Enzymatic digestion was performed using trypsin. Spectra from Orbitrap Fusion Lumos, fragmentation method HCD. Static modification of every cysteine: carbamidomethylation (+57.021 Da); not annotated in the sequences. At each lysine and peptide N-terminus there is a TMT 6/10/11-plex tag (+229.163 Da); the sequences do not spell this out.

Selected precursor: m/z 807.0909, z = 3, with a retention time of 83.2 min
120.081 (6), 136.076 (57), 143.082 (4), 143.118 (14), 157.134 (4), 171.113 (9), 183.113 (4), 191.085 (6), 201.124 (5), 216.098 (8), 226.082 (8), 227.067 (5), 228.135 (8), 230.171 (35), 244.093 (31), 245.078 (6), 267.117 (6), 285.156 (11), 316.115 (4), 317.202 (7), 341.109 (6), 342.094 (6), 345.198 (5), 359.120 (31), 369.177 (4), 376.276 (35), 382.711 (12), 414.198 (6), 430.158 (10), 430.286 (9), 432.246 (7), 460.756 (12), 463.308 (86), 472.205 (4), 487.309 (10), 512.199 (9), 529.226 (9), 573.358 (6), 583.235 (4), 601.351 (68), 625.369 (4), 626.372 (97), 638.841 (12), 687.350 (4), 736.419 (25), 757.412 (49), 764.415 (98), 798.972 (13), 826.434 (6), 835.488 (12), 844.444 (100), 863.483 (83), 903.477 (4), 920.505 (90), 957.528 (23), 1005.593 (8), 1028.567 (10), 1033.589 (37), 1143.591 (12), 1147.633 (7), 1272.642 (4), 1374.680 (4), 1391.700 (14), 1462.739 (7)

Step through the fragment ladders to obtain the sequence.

A neutral mass of 2418.251 Da follows from the precursor at m/z 807.0909 with charge 3+.

The y series is read from the C-terminus and starts from water plus a proton (19.018):
y1 376.276: +357.258 = K(+229.16)
y2 463.308: +87.032 = S
y3 626.372: +163.064 = Y
y4 757.412: +131.040 = M
y5 844.444: +87.032 = S
y6 957.528: +113.084 = L/I
y7 1028.567: +71.039 = A
y8 1143.591: +115.024 = D
y9 1272.642: +129.051 = E
Whole peptide (MH+) minus the last y ion: 1146.62 = residues left unassigned

b series, N-terminal residue first, counted from a proton (1.007):
b1 317.202: +316.195 = S with the terminal +229.16
b2 430.286: +113.084 = L/I
b3 487.309: +57.023 = G
b4 601.351: +114.042 = N
b5 764.415: +163.064 = Y
b6 863.483: +99.068 = V
b7 920.505: +57.022 = G
b8 1033.589: +113.084 = L/I
b9 1147.633: +114.044 = N
b11 1391.700: +244.067 = a gap consistent with D + E
b12 1462.739: +71.039 = A

The match is SLGNYVGLNEDALSMYSK (calculated mass 2418.251 Da). These steps cannot tell L from I.

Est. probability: 0.99
Assigned peaks:
mz,ion
844.44,y5
764.42,b5
626.37,y3
920.51,b7
463.31,y2
863.48,b6
601.35,b4
136.08,Imm-Y
757.41,y4
1033.59,b8
230.17,whole tag
376.28,y1
359.12,int NED
244.09,int NE
736.42,a5
957.53,y6
1391.70,b11
143.12,int LG-CO
1143.59,y8
835.49,a6
285.16,int LGN
1028.57,y7
430.16,int NEDA
487.31,b3
430.29,b2
171.11,int LG
228.14,int LN
226.08,int NE-H2O
1005.59,a8
216.10,int NE-CO
1462.74,b12
317.20,b1
1147.63,b9
573.36,a4
414.20,int GLNE
245.08,int ED
341.11,int NED-H2O
826.43,y5-H2O
201.12,int LS
227.07,int ED-H2O
183.11,int LS-H2O
1272.64,y9
1374.68,b11-NH3
472.21,int LNED
316.12,int EDA
903.48,b7-NH3